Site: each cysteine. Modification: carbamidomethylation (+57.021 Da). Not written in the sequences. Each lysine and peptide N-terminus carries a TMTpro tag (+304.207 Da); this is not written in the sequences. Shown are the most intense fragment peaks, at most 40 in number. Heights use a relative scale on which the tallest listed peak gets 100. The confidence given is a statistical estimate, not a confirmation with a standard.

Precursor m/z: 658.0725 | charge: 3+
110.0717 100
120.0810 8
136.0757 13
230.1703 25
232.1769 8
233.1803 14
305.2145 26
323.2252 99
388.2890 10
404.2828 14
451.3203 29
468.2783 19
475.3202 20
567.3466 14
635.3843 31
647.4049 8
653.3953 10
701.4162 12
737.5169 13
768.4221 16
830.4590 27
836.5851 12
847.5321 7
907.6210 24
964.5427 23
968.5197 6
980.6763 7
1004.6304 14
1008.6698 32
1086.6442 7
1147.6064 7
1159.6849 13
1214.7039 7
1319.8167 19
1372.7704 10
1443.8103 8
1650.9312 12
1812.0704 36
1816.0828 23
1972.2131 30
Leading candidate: KVATPVDW(+15.99)K
Confidence in the match: fairly confident
Elemental formula: C73[13C]21H153N15[15N]6O23 | Explained intensity: 34% | Cleavages seen: 7 of 8 | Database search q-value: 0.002 | Stretches of unproven order: P5-V6
Fragment annotation:
  1008.67 b4
  635.38 y2-H2O
  1972.21 p
  451.32 y1
  305.21 tag ion
  907.62 b3
  964.54 y5
  1319.82 b7
  768.42 y3
  737.52 b1
  836.59 b2
  653.40 y2
  980.68 a4

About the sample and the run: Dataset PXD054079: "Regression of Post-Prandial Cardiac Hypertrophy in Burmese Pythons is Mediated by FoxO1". Sample species: Python bivittatus. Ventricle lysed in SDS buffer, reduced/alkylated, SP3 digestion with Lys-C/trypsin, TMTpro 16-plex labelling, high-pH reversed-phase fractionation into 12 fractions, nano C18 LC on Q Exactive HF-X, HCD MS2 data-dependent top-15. Conditions of this sample: material: heart ventricle tissue; mixed: pooled feeding timepoints (TMT multiplex). The peptides come from proteins digested with trypsin. Acquisition instrument: Q Exactive HF-X. Charge deconvolution was applied to those fragments whose charge was readable.